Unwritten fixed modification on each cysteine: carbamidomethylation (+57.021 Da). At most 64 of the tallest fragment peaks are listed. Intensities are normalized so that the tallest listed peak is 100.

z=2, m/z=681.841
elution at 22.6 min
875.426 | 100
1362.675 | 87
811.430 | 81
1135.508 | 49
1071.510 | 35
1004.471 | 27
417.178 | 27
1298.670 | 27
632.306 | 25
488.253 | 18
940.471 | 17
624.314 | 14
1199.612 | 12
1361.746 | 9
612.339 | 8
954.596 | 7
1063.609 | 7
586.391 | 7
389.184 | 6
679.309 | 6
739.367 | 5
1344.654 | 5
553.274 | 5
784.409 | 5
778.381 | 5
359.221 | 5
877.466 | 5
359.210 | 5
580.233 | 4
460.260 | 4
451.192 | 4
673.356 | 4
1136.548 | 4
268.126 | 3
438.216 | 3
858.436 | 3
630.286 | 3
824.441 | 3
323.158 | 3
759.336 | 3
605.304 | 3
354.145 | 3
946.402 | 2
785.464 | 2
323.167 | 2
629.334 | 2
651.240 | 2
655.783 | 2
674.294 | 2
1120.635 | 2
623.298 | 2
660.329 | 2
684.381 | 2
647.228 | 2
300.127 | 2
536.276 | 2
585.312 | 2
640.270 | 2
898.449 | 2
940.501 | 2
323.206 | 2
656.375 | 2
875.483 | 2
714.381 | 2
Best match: VKMEPVVEEM[Oxidation]R
Certainty: very strong
Other possibilities: none found
Modified residues: oxidation on M10 | Formula: C57H99N15O19S2 | Intensity explained: 71% | Backbone bonds with an ion: 8 of 10 | Precursor neutral mass: 1361.667 Da | Order taken from the database: E9-R11
Assigned peaks:
  875.426 y7
  1362.675 parent
  811.430 y7-64
  1135.508 y9
  1071.510 y9-64
  1004.471 y8
  632.306 y10^2
  488.253 b4
  940.471 y8-64
  1199.612 y10-64
  389.184 internal KME
  679.309 y5
  778.381 y6
  359.210 b3
  580.233 y4
  460.260 a4
  451.192 y3
  438.216 y7^2
  623.298 y10-18^2
  684.381 b6
  585.312 b5
  656.375 a6
  714.381 y6-64

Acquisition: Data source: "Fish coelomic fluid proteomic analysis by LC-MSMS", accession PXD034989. Cleaved with trypsin. Mass spectrometer used: timsTOF Pro.